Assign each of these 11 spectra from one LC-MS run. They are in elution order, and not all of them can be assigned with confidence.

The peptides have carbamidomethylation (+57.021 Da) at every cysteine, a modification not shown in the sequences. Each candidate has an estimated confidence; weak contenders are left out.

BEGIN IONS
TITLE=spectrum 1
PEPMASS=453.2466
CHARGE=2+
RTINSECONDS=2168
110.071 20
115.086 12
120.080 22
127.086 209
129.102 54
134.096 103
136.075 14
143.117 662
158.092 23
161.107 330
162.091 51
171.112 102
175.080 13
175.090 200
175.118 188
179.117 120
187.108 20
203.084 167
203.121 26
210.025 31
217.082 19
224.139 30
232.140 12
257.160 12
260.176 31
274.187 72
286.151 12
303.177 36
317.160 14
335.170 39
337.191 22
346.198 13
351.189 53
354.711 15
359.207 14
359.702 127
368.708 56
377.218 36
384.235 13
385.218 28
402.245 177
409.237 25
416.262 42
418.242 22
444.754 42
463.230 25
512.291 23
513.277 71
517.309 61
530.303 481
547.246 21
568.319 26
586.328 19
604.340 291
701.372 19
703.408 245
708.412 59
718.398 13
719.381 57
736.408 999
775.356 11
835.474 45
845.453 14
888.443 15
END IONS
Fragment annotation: 175.118 = y1 +R, 232.140 = y2 +G, 303.177 = y3 +A, 416.262 = y4 +L, 517.309 = y5 +T, 604.340 = y6 +S, 703.408 = y7 +V, 203.084 = b2 +AM, 158.092 = y1-NH3, 286.151 = y3-NH3, 586.328 = y6-H2O, 175.090 = a2
Top candidate: AMVSTLAGR
Confidence in the match: very high, 99%
Molecular formula: C37H68N12O12S; Precursor error: -1.5 ppm; Backbone bonds with an ion: 7 of 8; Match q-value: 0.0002; Precursor neutral mass: 904.479 Da; Residues the ladder does not order: A1-M2

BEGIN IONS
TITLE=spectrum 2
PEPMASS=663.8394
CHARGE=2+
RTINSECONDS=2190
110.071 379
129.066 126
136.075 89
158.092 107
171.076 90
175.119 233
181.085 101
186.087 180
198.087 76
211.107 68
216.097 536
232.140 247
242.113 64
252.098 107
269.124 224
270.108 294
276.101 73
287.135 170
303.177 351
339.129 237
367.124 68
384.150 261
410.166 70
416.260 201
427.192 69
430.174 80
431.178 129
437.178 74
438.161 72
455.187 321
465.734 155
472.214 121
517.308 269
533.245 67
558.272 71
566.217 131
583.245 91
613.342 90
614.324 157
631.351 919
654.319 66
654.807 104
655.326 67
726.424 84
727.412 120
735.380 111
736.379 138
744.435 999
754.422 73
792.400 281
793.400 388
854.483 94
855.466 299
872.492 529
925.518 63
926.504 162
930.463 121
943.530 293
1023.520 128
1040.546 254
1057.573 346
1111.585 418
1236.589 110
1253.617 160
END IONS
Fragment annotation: 175.119 = y1 +R, 232.140 = y2 +G, 303.177 = y3 +A, 416.260 = y4 +L, 517.308 = y5 +T, 631.351 = y6 +N, 744.435 = y7 +I, 872.492 = y8 +Q, 943.530 = y9 +A, 1040.546 = y10 +N[Ammonia-loss], 1111.585 = y11 +A, 216.097 = b2 +TN, 287.135 = b3 +A, 384.150 = b4 +N[Ammonia-loss], 455.187 = b5 +A, 583.245 = b6 +Q, 158.092 = y1-NH3, 613.342 = y6-H2O, 614.324 = y6-NH3, 726.424 = y7-H2O, 727.412 = y7-NH3, 854.483 = y8-H2O, 855.466 = y8-NH3, 925.518 = y9-H2O, 926.504 = y9-NH3, 1023.520 = y10-NH3, 198.087 = b2-H2O, 269.124 = b3-H2O, 270.108 = b3-NH3, 367.124 = b4-NH3, 437.178 = b5-H2O, 438.161 = b5-NH3, 566.217 = b6-NH3, 427.192 = a5, 655.326 = prec-NH3^2, 129.066 = AG internal, 186.087 = NA internal
Top candidate: TNAN[Ammonia-loss]AQINTLAGR
Confidence in the match: moderate, 75%
Precursor neutral mass: 1325.664 Da

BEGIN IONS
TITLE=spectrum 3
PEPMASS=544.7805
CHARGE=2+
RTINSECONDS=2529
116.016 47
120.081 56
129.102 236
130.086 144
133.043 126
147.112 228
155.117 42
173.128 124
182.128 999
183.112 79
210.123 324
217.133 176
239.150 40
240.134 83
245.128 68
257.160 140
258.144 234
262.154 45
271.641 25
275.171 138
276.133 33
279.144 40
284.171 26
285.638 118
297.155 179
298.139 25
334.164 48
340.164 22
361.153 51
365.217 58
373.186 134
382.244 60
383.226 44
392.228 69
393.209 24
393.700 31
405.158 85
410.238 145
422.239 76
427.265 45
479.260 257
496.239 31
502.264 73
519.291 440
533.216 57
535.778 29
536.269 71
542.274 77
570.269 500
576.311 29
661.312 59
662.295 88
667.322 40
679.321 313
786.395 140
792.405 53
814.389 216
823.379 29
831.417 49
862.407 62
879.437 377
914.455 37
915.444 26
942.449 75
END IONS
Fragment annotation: no ion series assigned
Top candidate: none found
Precursor neutral mass: 1087.546 Da

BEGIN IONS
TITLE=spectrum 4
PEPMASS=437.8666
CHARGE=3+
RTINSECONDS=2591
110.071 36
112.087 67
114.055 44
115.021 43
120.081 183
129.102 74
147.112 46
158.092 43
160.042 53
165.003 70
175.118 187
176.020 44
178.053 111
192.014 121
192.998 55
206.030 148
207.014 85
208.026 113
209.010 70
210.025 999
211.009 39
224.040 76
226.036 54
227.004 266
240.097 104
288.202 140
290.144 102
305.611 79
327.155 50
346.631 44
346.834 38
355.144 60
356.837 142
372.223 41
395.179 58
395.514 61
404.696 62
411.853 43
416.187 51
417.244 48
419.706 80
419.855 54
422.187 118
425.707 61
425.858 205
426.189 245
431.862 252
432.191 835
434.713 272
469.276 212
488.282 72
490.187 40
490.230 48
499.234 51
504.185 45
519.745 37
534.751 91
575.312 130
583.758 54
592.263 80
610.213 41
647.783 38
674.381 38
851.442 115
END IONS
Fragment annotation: 175.118 = y1 +R, 288.202 = y2 +L, 417.244 = y3 +E, 488.282 = y4 +A, 575.312 = y5 +S, 674.381 = y6 +V, 499.234 = y9^2 +E[Cation:Ca]GV, 534.751 = y10^2 +A, 356.837 = y10^3, 592.263 = y11^2 +D, 395.179 = y11^3, 158.092 = y1-NH3, 490.230 = y9-H2O^2, 583.758 = y11-NH3^2, 431.862 = prec-H2O^3, 432.191 = prec-NH3^3, 112.087 = imm R-NH3, 395.514 = y11^3 13C
Top candidate: QDAEGVVSAELR and a calcium ion in place of two protons (+37.947 Da), position not fixed by the fragments
Confidence in the match: high, 90%
Precursor neutral mass: 1310.578 Da

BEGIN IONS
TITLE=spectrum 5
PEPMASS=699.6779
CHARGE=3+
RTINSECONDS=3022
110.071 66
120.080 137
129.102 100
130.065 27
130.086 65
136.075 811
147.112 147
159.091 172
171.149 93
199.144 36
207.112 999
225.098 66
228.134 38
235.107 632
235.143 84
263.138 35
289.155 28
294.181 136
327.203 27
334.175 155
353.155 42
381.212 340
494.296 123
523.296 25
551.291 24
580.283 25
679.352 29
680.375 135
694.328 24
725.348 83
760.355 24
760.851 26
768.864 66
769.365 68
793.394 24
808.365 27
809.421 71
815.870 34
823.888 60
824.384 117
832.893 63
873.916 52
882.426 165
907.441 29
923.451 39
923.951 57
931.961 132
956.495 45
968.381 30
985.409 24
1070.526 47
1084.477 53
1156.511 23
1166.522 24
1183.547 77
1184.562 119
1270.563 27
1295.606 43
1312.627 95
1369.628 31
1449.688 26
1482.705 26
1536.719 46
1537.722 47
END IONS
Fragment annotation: 147.112 = y1 +K, 294.181 = y2 +F, 381.212 = y3 +S, 494.296 = y4 +I, 680.375 = y5 +W, 809.421 = y6 +E, 1070.526 = y8 +NF, 1184.562 = y9 +N, 1312.627 = y10 +Q, 1449.688 = y11 +H, 725.348 = y11^2, 1536.719 = y12 +S, 768.864 = y12^2, 832.893 = y13^2 +Q, 882.426 = y14^2 +V, 931.961 = y15^2 +V, 235.107 = b2 +AY, 334.175 = b3 +V, 129.102 = y1-H2O, 130.086 = y1-NH3, 1295.606 = y10-NH3, 760.355 = y12-NH3^2, 823.888 = y13-H2O^2, 824.384 = y13-NH3^2, 873.916 = y14-NH3^2, 923.451 = y15-NH3^2, 207.112 = a2, 171.149 = VV-CO internal, 199.144 = VV internal, 225.098 = SH internal, 228.134 = VQ internal, 235.143 = YV-CO internal, 263.138 = YV internal, 327.203 = VVQ internal, 353.155 = QSH internal, 110.071 = imm H, 120.080 = imm F, 136.075 = imm Y, 159.091 = imm W, 760.851 = y12-NH3^2 13C, 769.365 = y12^2 13C, 923.951 = y15-NH3^2 13C, 1537.722 = y12 13C
Top candidate: AYVVQSHQNNFEWISFK
Confidence in the match: very high, 99%
Molecular formula: C98H137N25O27; Precursor error: +0.1 ppm; Backbone bonds with an ion: 14 of 16; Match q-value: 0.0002; Precursor neutral mass: 2096.012 Da; Residues the ladder does not order: A1-Y2, N10-F11

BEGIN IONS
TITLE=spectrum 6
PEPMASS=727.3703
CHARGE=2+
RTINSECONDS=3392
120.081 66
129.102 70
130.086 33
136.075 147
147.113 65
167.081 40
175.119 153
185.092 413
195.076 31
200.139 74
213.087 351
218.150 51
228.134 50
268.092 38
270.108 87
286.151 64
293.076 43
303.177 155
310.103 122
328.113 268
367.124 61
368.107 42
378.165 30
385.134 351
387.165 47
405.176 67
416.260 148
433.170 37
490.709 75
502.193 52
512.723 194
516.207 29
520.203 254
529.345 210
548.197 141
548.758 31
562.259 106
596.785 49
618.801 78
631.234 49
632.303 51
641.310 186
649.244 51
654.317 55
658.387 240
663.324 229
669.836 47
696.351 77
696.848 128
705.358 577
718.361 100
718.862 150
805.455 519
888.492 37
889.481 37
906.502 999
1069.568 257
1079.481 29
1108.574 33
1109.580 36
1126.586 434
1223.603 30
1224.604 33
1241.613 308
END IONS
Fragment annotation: 175.119 = y1 +R, 303.177 = y2 +Q, 416.260 = y3 +I, 529.345 = y4 +L, 658.387 = y5 +E, 805.455 = y6 +F, 213.087 = b2 +DP, 328.113 = b3 +D, 385.134 = b4 +G, 548.197 = b5 +Y, 286.151 = y2-NH3, 195.076 = b2-H2O, 310.103 = b3-H2O, 367.124 = b4-H2O, 185.092 = a2, 520.203 = a5, 270.108 = PDG internal, 433.170 = PDGY internal, 120.081 = imm F, 136.075 = imm Y
Top candidate: DPDGYVFELIQR at M+2
Confidence in the match: high, 90%
Molecular formula: C66H98N16O21; Backbone bonds with an ion: 10 of 11; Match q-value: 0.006; Precursor neutral mass: 1452.726 Da (M+2 peak); Residues the ladder does not order: D1-P2

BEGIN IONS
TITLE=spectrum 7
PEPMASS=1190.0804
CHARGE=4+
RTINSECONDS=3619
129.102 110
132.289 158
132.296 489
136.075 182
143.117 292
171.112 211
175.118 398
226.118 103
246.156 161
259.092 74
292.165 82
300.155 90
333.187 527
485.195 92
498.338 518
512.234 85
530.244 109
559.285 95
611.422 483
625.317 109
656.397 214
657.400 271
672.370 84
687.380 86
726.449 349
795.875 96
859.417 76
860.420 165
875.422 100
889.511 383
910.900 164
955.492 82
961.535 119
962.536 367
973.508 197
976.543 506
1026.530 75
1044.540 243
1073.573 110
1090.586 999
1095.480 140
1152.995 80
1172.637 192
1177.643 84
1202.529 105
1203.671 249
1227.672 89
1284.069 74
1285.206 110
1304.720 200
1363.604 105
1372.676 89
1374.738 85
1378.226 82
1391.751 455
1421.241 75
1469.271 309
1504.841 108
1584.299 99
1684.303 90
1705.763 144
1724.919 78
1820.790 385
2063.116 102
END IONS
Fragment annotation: 1284.069 = y21^2, 1469.271 = b26^2, 129.102 = y1-H2O, 136.075 = imm Y
Top candidate: FQIVNDTNKDFVVEALRSIAEILTYGDQHDPSFFEFFM[Oxidation]EK at M+1
Confidence in the match: very low, 35%
Precursor neutral mass: 4756.292 Da (M+1 peak)

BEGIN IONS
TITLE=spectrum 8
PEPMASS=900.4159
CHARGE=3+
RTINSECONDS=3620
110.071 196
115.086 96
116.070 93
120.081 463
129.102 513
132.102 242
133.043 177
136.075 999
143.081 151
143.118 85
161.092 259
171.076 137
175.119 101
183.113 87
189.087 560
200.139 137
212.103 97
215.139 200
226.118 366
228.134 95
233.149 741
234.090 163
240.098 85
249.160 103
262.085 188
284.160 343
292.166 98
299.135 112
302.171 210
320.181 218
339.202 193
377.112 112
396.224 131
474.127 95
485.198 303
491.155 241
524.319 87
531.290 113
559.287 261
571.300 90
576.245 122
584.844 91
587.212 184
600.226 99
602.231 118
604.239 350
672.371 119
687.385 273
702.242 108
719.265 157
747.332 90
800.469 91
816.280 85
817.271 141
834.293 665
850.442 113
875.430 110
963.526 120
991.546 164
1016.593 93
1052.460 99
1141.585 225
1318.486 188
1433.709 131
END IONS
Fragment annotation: 132.102 = y1 +L, 233.149 = y2 +T, 320.181 = y3 +S, 991.546 = y9, 262.085 = b2 +CT, 377.112 = b3 +D, 491.155 = b4 +N, 604.239 = b5 +L, 719.265 = b6 +D, 834.293 = b7 +D, 1318.486 = b12, 1052.460 = b19^2, 215.139 = y2-H2O, 302.171 = y3-H2O, 474.127 = b4-NH3, 587.212 = b5-NH3, 702.242 = b6-NH3, 816.280 = b7-H2O, 817.271 = b7-NH3, 133.043 = a1, 234.090 = a2, 576.245 = a5, 161.092 = ST-CO internal, 171.076 = ST-H2O internal, 189.087 = ST internal, 200.139 = NL-CO internal, 226.118 = PQ internal, 228.134 = NL internal, 292.166 = YK internal, 299.135 = PSN internal, 339.202 = PQL internal, 396.224 = PQLG internal, 485.198 = PSNAD internal, 559.287 = PQLGY internal, 672.371 = PQLGYI internal, 136.075 = imm Y
Top candidate: CTDNLDDPSNADVYKPQLGYISTL
Confidence in the match: very high, 99%
Molecular formula: C116H179N29O43S; Precursor error: -6.4 ppm; Backbone bonds with an ion: 12 of 23; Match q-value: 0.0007; Precursor neutral mass: 2698.226 Da; Residues the ladder does not order: C1-T2, P8-D12, V13-K15, P16-G19, Y20-I21

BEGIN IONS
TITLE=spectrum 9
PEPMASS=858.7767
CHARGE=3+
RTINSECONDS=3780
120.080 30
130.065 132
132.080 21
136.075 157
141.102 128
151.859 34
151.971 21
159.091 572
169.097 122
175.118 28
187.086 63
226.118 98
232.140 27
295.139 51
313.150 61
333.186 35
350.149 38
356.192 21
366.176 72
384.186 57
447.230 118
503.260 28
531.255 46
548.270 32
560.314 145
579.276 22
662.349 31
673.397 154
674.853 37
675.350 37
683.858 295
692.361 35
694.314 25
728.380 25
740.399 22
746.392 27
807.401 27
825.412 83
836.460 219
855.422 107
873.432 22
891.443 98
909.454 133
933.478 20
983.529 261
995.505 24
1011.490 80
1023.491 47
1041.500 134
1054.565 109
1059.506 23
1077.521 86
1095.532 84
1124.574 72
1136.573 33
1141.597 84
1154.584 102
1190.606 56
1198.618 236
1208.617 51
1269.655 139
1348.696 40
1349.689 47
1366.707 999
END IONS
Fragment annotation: 175.118 = y1 +R, 232.140 = y2 +G, 333.186 = y3 +T, 447.230 = y4 +N, 560.314 = y5 +L, 673.397 = y6 +L, 836.460 = y7 +Y, 983.529 = y8 +F, 1054.565 = y9 +A, 1141.597 = y10 +S, 1198.618 = y11 +G, 1269.655 = y12 +A, 1366.707 = y13 +P, 683.858 = y13^2, 740.399 = y14^2 +I, 746.392 = b6, 909.454 = b7 +Y, 1095.532 = b8 +W, 548.270 = b8^2, 1208.617 = b9 +I, 1124.574 = y10-NH3, 1348.696 = y13-H2O, 1349.689 = y13-NH3, 674.853 = y13-H2O^2, 675.350 = y13-NH3^2, 728.380 = b6-H2O, 891.443 = b7-H2O, 1077.521 = b8-H2O, 1190.606 = b9-H2O, 141.102 = PA-CO internal, 169.097 = PA internal, 226.118 = PAG internal, 313.150 = PAGS internal, 350.149 = YW internal, 384.186 = PAGSA internal, 531.255 = PAGSAF internal, 120.080 = imm F, 136.075 = imm Y, 159.091 = imm W
Top candidate: LK[Hex]GGDIYWIPAGSAFYLLNTGR
Confidence in the match: moderate, 80%
Precursor neutral mass: 2573.308 Da

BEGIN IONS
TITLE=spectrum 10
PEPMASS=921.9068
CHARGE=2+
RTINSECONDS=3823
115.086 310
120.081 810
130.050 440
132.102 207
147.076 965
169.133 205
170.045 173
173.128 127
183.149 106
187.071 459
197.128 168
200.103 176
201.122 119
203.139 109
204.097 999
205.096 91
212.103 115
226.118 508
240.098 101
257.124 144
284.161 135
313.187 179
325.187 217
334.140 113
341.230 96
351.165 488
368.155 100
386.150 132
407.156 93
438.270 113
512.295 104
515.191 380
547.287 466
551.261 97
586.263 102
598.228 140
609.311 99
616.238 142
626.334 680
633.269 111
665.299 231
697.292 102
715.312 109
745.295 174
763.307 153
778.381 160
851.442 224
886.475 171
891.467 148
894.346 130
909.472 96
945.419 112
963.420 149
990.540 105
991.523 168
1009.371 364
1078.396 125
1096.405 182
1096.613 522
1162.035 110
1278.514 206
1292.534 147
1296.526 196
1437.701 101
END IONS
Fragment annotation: 147.076 = y1 +Q, 204.097 = y2 +G, 351.165 = y3 +F, 547.287 = y5 +PV, 201.122 = b2 +VT, 586.263 = b6, 715.312 = b7 +E, 963.420 = b9 +TF, 1296.526 = b12 +MDS, 130.050 = y1-NH3, 187.071 = y2-NH3, 334.140 = y3-NH3, 697.292 = b7-H2O, 945.419 = b9-H2O, 1278.514 = b12-H2O, 173.128 = a2, 169.133 = PV-CO internal, 197.128 = PV internal, 205.096 = FG internal, 284.161 = SPV internal, 386.150 = PGCA internal, 515.191 = PGCAE internal, 616.238 = PGCAET internal, 120.081 = imm F
Top candidate: VTPGCAETFMDSPVFGQ
Confidence in the match: very high, 99%
Molecular formula: C80H119N19O27S2; Precursor error: +1.4 ppm; Backbone bonds with an ion: 8 of 16; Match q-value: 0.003; Precursor neutral mass: 1841.799 Da; Residues the ladder does not order: V1-T2, P3-A6, T8-F9, M10-S12, P13-V14

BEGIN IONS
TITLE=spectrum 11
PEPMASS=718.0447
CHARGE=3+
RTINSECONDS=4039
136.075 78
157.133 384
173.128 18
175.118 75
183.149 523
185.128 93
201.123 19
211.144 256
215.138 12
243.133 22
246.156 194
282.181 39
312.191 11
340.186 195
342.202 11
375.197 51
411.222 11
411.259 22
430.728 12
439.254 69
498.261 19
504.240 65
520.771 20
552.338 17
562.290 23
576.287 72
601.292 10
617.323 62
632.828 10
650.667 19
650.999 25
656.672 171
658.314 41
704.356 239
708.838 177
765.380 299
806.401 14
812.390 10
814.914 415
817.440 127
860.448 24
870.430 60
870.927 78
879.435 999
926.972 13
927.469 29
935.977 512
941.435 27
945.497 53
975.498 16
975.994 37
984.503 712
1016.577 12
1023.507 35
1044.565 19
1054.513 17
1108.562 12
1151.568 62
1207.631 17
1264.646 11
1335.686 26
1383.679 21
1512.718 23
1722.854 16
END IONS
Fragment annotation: no ion series assigned
Top candidate: no reliable match
Precursor neutral mass: 2151.112 Da

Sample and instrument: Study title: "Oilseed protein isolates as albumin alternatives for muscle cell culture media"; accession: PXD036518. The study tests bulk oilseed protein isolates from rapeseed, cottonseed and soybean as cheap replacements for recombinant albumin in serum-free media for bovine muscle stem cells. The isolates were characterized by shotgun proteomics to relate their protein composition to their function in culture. Sample conditions: organism: Brassica napus; material: rapeseed protein isolate; extract: alkaline extraction, acid precipitation, soluble at pH 7.2, ultrafiltration 3 kDa. Digestion: trypsin. MS instrument: Orbitrap Exploris 480 | fragmentation: HCD.